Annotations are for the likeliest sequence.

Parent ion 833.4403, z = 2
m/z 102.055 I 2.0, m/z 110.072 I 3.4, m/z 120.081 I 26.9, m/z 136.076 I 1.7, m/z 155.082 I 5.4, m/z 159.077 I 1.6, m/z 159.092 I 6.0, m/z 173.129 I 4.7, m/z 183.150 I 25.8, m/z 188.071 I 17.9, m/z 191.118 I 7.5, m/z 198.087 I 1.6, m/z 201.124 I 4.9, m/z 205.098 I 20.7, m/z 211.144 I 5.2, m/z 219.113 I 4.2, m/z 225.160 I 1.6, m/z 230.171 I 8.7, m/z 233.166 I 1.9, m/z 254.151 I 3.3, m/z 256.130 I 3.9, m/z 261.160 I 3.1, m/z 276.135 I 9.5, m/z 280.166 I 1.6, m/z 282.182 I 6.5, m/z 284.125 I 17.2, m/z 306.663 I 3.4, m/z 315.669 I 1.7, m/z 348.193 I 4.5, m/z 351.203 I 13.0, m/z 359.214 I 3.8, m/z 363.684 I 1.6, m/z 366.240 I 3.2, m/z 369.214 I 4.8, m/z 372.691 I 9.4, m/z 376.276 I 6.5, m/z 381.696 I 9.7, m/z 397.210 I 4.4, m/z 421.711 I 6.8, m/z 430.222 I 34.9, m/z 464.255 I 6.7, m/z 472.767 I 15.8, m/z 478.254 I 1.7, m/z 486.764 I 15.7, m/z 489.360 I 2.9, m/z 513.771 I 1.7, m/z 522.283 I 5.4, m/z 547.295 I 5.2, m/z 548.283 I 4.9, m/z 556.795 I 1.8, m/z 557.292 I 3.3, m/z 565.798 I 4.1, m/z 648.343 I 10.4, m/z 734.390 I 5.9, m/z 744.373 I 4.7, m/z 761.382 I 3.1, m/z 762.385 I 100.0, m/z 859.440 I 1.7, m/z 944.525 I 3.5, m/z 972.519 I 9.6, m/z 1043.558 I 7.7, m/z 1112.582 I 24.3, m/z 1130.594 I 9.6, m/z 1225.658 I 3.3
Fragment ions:
* 102.06 = E immonium
* 120.08 = F immonium
* 159.08 = int AS
* 159.09 = W immonium
* 173.13 = int SI-CO
* 183.15 = int PI-CO
* 191.12 = int FA-CO
* 201.12 = int SI
* 205.10 = y1
* 211.14 = int PI
* 219.11 = int FA
* 230.17 = intact tag
* 233.17 = int IF-CO
* 261.16 = int IF
* 276.14 = y2
* 282.18 = int PIA
* 348.19 = int SIF
* 359.21 = b1
* 369.21 = int PIAS
* 547.30 = b3
* 648.34 = b4
* 734.39 = a5
* 744.37 = b5-H2O
* 762.39 = b5
* 859.44 = b6
* 944.53 = a7
* 972.52 = b7
* 1043.56 = b8
* 1112.58 = b9-H2O
* 1130.59 = b9
* 1225.66 = b10-H2O
Possible identities:
* [TMT6plex]-ETSTNPIASIFAW (0.99)
PTMs: a TMT 6/10/11-plex tag on the N-terminus
Chemical formula: C74[13C]4H117N16[15N]O23
Theoretical neutral mass: 1664.8613 Da
Bonds covered: 10 of 12
Protein's organism: Oreochromis niloticus
Neutral mass: 1664.866 Da
Order taken from the database: T2-S3, I10-F11

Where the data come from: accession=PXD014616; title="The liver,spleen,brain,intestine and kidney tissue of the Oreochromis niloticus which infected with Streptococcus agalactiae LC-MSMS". The biological source of the sample is Oreochromis niloticus niloticus. Proteolytic enzyme: trypsin. Which instrument and fragmentation? Q Exactive and HCD.